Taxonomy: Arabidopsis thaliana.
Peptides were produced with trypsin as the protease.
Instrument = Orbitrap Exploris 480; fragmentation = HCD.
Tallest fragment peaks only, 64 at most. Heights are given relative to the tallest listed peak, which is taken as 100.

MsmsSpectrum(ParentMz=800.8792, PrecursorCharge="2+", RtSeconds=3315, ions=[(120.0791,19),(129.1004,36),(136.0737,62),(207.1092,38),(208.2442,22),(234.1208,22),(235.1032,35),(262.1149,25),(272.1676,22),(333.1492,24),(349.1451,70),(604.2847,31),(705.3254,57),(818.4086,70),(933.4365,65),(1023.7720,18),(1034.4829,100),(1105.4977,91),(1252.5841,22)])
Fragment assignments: 272.1676 y2; 604.2847 y5; 705.3254 y6; 818.4086 y7; 933.4365 y8; 1034.4829 y9; 1252.5841 y11; 235.1032 b2; 349.1451 b3; 207.1092 a2; 234.1208 internal NF-CO; 262.1149 internal NF; 333.1492 internal ANF; 120.0791 imm F; 136.0737 imm Y
Best hit: YANFATDLTTAC[+57.0215]PR
Match probability: 99%
Modifications: carbamidomethylation on C12 | Matched intensity: 80% | Neutral mass: 1599.744 Da